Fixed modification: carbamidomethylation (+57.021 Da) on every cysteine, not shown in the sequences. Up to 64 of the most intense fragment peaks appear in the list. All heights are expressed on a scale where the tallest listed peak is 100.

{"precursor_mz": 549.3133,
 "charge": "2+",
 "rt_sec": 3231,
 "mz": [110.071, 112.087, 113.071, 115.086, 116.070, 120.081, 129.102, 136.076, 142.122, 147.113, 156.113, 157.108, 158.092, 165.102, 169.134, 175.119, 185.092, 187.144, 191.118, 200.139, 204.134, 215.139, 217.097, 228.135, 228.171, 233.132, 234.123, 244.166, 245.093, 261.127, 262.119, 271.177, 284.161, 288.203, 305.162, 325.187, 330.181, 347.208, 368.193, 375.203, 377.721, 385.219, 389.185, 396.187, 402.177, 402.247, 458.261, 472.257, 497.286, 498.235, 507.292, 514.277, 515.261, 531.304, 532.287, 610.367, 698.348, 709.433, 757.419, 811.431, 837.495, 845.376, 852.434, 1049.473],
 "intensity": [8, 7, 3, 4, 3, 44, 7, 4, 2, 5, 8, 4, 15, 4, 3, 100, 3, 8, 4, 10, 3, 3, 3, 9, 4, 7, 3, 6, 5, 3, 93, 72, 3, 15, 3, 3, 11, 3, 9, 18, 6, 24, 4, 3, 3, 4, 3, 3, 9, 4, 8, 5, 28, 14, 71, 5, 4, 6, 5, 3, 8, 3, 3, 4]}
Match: M[+15.9949]LQVLPQPR (90%)
Modified residues: oxidation on M1; Explained intensity: 23%; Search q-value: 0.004; Species: Dehalobacter restrictus; Precursor neutral mass: 1096.612 Da
Assigned peaks: y1 at 175.119; y1-NH3 at 158.092; y4 at 497.286; y7 at 837.495; a2 at 233.132; imm. R-NH3 at 112.087; y6 at 709.433; y5 at 610.367; y1-H2O at 157.108; b3 at 389.185; b3-CH4SO at 325.187; b2 at 261.127

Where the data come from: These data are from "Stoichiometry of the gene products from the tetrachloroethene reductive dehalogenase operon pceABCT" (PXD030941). Derived from Dehalobacter restrictus. Sonication lysis, ultracentrifugation into soluble and membrane fractions, RapiGest, reduction/alkylation, Trypsin/LysC digestion, C18 stage tip; nanoLC C18 150 min gradient on Orbitrap Exploris 480, DDA top10 HCD. The sample was digested using trypsin. The mass spectrometer used was Orbitrap Exploris 480, with HCD as the fragmentation method.